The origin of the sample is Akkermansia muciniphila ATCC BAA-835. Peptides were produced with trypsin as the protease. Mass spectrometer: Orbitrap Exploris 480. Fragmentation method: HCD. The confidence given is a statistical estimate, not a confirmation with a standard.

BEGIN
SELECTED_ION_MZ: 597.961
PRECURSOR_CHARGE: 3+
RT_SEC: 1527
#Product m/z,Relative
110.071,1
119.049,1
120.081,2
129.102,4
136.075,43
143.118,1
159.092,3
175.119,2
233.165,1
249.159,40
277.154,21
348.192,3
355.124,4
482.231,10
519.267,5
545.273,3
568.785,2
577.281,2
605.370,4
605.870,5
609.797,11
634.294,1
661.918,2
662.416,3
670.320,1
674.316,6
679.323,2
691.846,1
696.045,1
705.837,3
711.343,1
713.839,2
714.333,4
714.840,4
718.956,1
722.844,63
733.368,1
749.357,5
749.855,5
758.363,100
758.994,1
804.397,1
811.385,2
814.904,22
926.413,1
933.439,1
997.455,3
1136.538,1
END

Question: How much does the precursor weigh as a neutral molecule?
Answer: (m/z − 1.00728) × 3 = 1790.861 Da.

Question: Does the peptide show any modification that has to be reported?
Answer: No, none to report.

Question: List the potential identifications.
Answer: YLAPEEREAVDRAWS, probability 99%

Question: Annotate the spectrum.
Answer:
- 136.075: immonium Y
- 159.092: immonium W
- 249.159: a2
- 277.154: b2
- 348.192: b3
- 482.231: y12(3+)
- 519.267: y4
- 545.273: y9(2+)
- 609.797: y10(2+)
- 634.294: y5
- 674.316: y11(2+)
- 713.839: y12-H2O(2+)
- 714.333: y12-NH3(2+)
- 714.840: y12-NH3(2+) M+1
- 722.844: y12(2+)
- 733.368: y6
- 749.357: y13-H2O(2+)
- 749.855: y13-NH3(2+)
- 758.363: y13(2+)
- 804.397: y7
- 814.904: y14(2+)
- 933.439: y8